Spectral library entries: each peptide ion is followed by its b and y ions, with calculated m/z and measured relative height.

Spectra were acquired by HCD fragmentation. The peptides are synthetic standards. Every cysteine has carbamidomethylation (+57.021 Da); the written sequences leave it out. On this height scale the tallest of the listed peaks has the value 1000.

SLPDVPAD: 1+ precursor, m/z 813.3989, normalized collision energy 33
302.135 | 1000 [y3] / 613.283 | 110 [y6] / 201.123 | 90 [b2] / 401.203 | 70 [y4] / 413.203 | 70 [b4] / 205.082 | 50 [y2] /
512.271 | 50 [b5] / 298.176 | 10 [b3]

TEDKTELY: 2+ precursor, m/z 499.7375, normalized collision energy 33
182.081 | 1000 [y1] / 231.098 | 450 [b2] / 704.310 | 390 [b6] / 768.377 | 340 [y6] / 474.219 | 280 [b4] / 295.165 | 180 [y2] /
817.394 | 150 [b7] / 346.124 | 100 [b3] / 575.267 | 100 [b5] / 897.420 | 80 [y7] / 653.350 | 60 [y5] / 352.659 | 30 [b6(2+)] /
409.201 | 30 [b7(2+)] / 525.255 | 30 [y4]

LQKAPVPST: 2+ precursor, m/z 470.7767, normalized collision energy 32
304.150 | 1000 [y3] / 637.403 | 390 [b6] / 699.404 | 320 [y7] / 441.282 | 310 [b4] / 242.150 | 270 [b2] / 120.066 | 180 [y1] /
538.335 | 150 [b5] / 207.098 | 130 [y2] / 500.271 | 90 [y5] / 370.245 | 70 [b3] / 269.671 | 50 [b5(2+)] / 827.462 | 50 [y8] /
367.732 | 30 [b7(2+)]

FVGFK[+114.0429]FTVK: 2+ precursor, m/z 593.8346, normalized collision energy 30
940.525 | 1000 [y7] / 247.144 | 190 [b2] / 147.113 | 170 [y1] / 494.297 | 130 [y4] / 736.435 | 130 [y5] / 520.300 | 110 [y8(2+)] /
883.504 | 100 [y6] / 304.166 | 80 [b3] / 470.766 | 70 [y7(2+)] / 1039.594 | 70 [y8] / 246.181 | 40 [y2] / 442.255 | 40 [y6(2+)] /
347.229 | 30 [y3]